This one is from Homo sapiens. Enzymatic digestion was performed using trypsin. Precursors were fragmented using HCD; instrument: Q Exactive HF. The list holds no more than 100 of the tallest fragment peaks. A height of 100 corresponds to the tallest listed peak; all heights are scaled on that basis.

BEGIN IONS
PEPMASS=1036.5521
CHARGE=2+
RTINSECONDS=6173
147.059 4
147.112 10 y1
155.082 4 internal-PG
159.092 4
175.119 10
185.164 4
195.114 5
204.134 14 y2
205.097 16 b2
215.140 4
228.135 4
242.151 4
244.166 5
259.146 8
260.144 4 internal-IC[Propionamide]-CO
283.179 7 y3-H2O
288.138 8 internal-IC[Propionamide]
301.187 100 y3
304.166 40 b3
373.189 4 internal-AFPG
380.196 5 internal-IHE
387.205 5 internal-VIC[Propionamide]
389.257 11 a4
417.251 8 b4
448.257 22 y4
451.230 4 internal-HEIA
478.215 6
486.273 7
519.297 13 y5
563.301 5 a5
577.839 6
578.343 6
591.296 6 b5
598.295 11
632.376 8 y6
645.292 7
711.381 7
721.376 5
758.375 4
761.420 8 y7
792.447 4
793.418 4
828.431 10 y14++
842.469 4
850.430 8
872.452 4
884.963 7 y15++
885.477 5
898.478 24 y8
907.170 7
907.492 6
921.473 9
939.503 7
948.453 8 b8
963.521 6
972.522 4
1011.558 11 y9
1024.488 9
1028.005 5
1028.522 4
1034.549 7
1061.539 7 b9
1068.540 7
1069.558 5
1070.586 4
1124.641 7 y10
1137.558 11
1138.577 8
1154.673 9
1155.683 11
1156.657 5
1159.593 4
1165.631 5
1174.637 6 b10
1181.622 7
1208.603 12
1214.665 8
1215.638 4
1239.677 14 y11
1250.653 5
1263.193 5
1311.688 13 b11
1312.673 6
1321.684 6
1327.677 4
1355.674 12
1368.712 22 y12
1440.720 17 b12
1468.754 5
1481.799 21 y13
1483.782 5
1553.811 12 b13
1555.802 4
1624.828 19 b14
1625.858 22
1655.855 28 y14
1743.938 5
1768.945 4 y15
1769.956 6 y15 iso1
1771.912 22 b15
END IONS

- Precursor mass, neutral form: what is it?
  In daltons, 2071.090, from (m/z − 1.00728) × 2.

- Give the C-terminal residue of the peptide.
  Lysine, K.

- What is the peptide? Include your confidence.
  FGVIC[Propionamide]LEDLIHEIAFPGK
Chance of being right: 90%

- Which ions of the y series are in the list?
  y1, y2, y3, y4, y5, y6, y7, y8, y9, y10, y11, y12, y13, y14 and y15.

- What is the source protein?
  Ribosomal protein uL30-like (RPL7L1, Q6DKI1), residues 189 to 206.

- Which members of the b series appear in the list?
  b2, b3, b4, b5, b8, b9, b10, b11, b12, b13, b14 and b15.

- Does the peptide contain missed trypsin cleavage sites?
  It has none.